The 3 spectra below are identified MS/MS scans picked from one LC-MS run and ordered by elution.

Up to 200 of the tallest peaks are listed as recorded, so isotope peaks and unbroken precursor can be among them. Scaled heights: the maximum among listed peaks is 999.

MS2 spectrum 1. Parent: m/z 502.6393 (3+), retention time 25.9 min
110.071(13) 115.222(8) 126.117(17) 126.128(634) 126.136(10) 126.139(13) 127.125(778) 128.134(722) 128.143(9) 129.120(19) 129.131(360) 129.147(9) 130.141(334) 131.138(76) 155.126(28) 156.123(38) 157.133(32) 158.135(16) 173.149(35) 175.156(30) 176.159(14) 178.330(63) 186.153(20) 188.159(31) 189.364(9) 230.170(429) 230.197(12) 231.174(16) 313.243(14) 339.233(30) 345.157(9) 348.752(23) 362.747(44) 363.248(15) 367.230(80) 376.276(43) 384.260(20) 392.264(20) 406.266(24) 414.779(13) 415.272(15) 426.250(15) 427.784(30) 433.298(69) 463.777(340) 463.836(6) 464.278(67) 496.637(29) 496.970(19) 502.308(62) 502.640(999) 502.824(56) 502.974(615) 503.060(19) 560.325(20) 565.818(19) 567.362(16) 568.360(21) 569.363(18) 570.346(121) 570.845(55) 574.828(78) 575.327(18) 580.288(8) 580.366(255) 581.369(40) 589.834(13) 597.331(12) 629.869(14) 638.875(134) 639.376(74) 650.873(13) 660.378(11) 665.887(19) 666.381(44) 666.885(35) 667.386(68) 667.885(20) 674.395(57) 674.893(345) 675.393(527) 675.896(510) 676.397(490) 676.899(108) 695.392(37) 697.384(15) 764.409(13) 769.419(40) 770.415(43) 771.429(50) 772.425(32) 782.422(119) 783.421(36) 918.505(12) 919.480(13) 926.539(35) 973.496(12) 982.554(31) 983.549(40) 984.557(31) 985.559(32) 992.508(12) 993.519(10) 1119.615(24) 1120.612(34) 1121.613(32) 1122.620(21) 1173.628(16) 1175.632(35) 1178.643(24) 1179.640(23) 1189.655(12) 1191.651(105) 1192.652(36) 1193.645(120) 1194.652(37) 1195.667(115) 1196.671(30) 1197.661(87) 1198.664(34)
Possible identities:
1. (+229.16)-HK(+229.16)SDFGK(+229.16) (near certain)
Chemical formula: C60[13C]12H115N14[15N]3O17 | Source protein: Calreticulin (CALR, P27797) | Position in protein: 42-48 | Order not fixed by the main ion series: none
Identified fragments: 376.276 (y1), 433.298 (y2), 580.366 (y3), 695.392 (y4), 782.422 (y5), 570.346 (y6++), 367.230 (b1), 362.747 (b2++), 406.266 (b3++), 926.539 (b4), 463.777 (b4++), 565.818 (b6++), 764.409 (y5-H2O), 339.233 (a1), 496.637 (prec-H2O+++), 502.640 (prec+++), 560.325 (int K(+229.16)SD), 110.071 (imm. H), 230.170 (whole tag), 126.117 (tag reporter), 126.128 (tag reporter), 126.136 (tag reporter), 127.125 (tag reporter), 128.134 (tag reporter), 129.131 (tag reporter), 130.141 (tag reporter), 131.138 (tag reporter), 231.174 (whole tag isotope), 363.248 (b2++ isotope), 464.278 (b4++ isotope), 496.970 (prec-H2O+++ isotope), 502.974 (prec+++ isotope), 570.845 (y6++ isotope), 581.369 (y3 isotope), 783.421 (y5 isotope)

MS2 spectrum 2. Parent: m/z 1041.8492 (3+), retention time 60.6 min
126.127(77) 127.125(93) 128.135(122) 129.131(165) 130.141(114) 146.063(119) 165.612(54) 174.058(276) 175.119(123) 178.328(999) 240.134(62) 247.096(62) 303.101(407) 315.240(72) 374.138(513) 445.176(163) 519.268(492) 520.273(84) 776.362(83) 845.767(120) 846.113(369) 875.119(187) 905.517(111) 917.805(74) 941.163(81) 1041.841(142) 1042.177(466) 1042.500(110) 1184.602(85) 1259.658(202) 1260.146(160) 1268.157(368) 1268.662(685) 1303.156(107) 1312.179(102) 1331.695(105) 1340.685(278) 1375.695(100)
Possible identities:
1. (+42.01)-MEAAGSPAATETGK(+229.16)YIASTQRPDGTWR (very likely)
Chemical formula: C131[13C]4H212N37[15N]O45S | Source protein: Partner of Y14 and mago (PYM1, Q9BRP8) | Position in protein: 1-27 | Order not fixed by the main ion series: G5-S6, P7-D23, G24-W26
Identified fragments: 175.119 (y1), 519.268 (y4), 1268.157 (y21++), 1375.695 (y24++), 174.058 (b1), 303.101 (b2), 374.138 (b3), 445.176 (b4), 1303.156 (b23++), 1259.658 (y21-NH3++), 146.063 (a1), 240.134 (int PAA), 126.127 (tag reporter), 127.125 (tag reporter), 128.135 (tag reporter), 129.131 (tag reporter), 130.141 (tag reporter), 520.273 (y4 isotope), 1268.662 (y21++ isotope)

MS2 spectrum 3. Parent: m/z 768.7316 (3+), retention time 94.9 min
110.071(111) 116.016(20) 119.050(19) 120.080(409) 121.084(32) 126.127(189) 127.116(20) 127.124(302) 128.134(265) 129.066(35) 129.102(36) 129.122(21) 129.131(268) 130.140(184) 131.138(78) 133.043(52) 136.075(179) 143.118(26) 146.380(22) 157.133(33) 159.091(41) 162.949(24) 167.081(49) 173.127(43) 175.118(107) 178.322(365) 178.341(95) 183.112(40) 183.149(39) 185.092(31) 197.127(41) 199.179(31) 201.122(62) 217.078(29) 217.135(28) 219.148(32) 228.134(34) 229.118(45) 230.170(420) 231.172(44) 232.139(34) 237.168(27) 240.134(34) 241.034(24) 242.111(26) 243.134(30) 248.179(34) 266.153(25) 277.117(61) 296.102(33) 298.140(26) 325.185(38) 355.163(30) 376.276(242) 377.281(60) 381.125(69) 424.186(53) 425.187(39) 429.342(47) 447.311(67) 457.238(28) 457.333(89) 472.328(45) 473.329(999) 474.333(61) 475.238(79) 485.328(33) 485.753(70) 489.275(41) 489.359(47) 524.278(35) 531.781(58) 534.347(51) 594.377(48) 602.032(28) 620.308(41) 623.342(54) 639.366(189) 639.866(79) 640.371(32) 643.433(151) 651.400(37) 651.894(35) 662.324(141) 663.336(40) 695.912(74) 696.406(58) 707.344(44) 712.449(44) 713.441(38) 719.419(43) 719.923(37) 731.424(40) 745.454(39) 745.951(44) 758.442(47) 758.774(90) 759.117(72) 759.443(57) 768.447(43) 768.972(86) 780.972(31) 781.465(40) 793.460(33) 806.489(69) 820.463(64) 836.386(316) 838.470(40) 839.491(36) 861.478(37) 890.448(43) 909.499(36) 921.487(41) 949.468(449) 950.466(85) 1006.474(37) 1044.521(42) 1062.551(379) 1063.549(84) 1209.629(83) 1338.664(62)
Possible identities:
1. (+229.16)-QMMSELLFEC(+57.02)YGIPK(+229.16) (near certain)
Chemical formula: C98[13C]8H168N20[15N]2O28S3 | Source protein: Actin-related protein 5 (ACTR5, Q9H9F9) | Position in protein: 146-160 | Order not fixed by the main ion series: Q1-M2, G12-I13
Identified fragments: 376.276 (y1), 473.329 (y2), 237.168 (y2++), 643.433 (y4), 806.489 (y5), 489.275 (b2), 620.308 (b3), 707.344 (b4), 836.386 (b5), 949.468 (b6), 1062.551 (b7), 1209.629 (b8), 1338.664 (b9), 243.134 (int EL), 277.117 (int FE), 381.125 (int C(+57.02)YG), 120.080 (imm. F), 133.043 (imm. C(cam)), 136.075 (imm. Y), 230.170 (whole tag), 126.127 (tag reporter), 127.124 (tag reporter), 128.134 (tag reporter), 129.131 (tag reporter), 130.140 (tag reporter), 131.138 (tag reporter), 121.084 (imm. F isotope), 231.172 (whole tag isotope), 377.281 (y1 isotope), 474.333 (y2 isotope), 950.466 (b6 isotope), 1063.549 (b7 isotope)

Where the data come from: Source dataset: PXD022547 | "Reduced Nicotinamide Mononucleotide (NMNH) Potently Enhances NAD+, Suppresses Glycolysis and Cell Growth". Sample species: Homo sapiens. Recorded for this sample: material: cultured cells. Enzyme: trypsin. Spectra were acquired by HCD fragmentation; the instrument was Orbitrap Fusion Lumos.